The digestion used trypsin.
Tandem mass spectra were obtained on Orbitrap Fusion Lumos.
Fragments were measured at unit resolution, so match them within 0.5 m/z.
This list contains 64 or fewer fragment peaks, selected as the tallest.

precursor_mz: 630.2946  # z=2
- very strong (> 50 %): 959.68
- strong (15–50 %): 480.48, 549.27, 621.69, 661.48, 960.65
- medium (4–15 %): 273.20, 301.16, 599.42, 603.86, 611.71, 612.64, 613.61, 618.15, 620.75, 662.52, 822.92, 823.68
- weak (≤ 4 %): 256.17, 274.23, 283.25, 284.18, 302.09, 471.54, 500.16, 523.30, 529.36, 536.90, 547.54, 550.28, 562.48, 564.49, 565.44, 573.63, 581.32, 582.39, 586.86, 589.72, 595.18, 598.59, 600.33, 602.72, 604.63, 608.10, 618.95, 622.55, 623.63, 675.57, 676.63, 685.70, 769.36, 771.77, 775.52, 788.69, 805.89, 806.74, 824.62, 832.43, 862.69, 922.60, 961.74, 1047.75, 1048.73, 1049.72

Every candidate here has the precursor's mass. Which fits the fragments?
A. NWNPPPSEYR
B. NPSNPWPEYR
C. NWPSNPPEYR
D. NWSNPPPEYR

Answer: C
Counting the matched b and y ions gives 5 for A, 5 for B, 10 for C and 8 for D.

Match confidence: 99%
Matched peaks:
- y8, 959.68
- y8 13C, 960.65
- y8²⁺, 480.48
- y5, 661.48
- prec-H2O²⁺, 621.69
- b2, 301.16
- a2, 273.20
- b5, 599.42
- y5 13C, 662.52
- b5-H2O, 581.32
- y4, 564.49
- b5 13C, 600.33
- b2-H2O, 283.25